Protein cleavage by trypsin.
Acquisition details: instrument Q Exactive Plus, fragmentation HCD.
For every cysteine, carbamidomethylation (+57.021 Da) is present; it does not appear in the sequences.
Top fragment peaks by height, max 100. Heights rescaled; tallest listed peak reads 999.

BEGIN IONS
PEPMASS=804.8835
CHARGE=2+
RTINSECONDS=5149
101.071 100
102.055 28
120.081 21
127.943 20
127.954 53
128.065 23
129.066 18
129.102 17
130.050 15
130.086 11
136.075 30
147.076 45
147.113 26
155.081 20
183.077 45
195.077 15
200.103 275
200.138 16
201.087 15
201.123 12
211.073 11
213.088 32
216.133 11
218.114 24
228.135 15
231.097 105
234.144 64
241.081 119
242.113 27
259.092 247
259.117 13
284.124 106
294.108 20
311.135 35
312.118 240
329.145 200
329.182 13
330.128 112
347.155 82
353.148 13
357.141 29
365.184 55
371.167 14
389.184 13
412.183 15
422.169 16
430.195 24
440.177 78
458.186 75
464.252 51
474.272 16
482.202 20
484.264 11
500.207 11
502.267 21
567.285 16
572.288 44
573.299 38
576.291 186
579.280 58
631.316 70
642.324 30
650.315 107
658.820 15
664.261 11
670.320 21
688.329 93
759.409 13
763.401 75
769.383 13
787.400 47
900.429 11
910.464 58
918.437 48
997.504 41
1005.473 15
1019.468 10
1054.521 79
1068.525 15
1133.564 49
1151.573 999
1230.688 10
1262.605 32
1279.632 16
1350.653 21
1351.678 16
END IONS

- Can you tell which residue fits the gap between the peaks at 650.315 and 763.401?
  The peaks are 113.086 apart, matching leucine or isoleucine (L/I) with residue mass 113.084.

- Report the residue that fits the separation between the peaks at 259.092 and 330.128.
  The difference is 71.036, which corresponds to alanine (A), residue mass 71.037.

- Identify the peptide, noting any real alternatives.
  EEAQPGSFLADVMSK, 99%

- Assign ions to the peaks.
  - Q immonium, 101.071
- a1, 102.055
- F immonium, 120.081
- y1-H2O, 129.102
- y1-NH3, 130.086
- y1, 147.113
- int(PG), 155.081
- int(EA-H2O), 183.077
- int(AQ), 200.103
- int(EA), 201.087
- y2-H2O, 216.133
- a2, 231.097
- y2, 234.144
- b2-H2O, 241.081
- int(PGS), 242.113
- b2, 259.092
- int(EAQ-H2O), 311.135
- b3-H2O, 312.118
- int(EAQ), 329.145
- b3, 330.128
- y3, 365.184
- int(PGSF), 389.184
- b4-H2O, 440.177
- b4, 458.186
- y4, 464.252
- int(PGSFL), 502.267
- y11-H2O 2+, 567.285
- int(PGSFLA), 573.299
- y11 2+, 576.291
- y5, 579.280
- y12-H2O 2+, 631.316
- y6, 650.315
- y7, 763.401
- y8, 910.464
- y9, 997.504
- y10, 1054.521
- y11-H2O, 1133.564
- y11, 1151.573
- y12-NH3, 1262.605
- y12, 1279.632

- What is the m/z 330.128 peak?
  Peak at m/z 330.128, assigned b3: the first 3 residues (EEA), charge 1+.

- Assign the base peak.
  The signal at m/z 1151.573 corresponds to y11, namely the last 11 residues (PGSFLADVMSK), charge 1+.

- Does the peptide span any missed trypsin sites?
  None were missed.

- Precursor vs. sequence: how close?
  Taking 804.8823 as the calculated m/z, the error equals +1.4 ppm.